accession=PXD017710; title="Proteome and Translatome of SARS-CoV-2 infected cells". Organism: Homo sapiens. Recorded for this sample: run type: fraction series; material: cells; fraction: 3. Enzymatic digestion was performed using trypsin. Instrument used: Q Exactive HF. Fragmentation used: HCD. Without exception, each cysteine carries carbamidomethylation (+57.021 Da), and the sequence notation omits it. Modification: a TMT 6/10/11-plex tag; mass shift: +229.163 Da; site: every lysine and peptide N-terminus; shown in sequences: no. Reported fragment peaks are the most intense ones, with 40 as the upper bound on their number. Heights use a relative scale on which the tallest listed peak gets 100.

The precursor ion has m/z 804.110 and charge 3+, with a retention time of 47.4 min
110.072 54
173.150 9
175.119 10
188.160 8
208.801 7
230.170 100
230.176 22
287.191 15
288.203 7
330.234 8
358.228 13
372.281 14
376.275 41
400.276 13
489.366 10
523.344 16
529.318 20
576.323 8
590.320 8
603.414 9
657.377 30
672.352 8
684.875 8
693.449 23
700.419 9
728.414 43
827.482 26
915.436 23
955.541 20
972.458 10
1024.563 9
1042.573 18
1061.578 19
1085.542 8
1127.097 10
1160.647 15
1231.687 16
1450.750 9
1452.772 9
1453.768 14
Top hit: GIEQAVQSHAVAEEEARK
Confidence in the match: very strong
Modifications: only the fixed ones; Chemical formula: C97[13C]8H174N28[15N]2O34; Calculated monoisotopic mass: 2409.3018 Da; Explained intensity: 68%; Bonds covered: 13 of 17; Organism: Homo sapiens; Precursor neutral mass: 2409.308 Da
Marked peaks: 110.072: immonium H, 230.170: intact tag, 287.191: b1, 372.281: a2, 376.275: y1, 400.276: b2, 529.318: b3, 590.320: b9++, 603.414: y3, 657.377: b4, 684.875: y10++, 700.419: a5, 728.414: b5, 827.482: b6, 955.541: b7, 1024.563: b8-H2O, 1042.573: b8, 1061.578: y7, 1160.647: y8, 1231.687: y9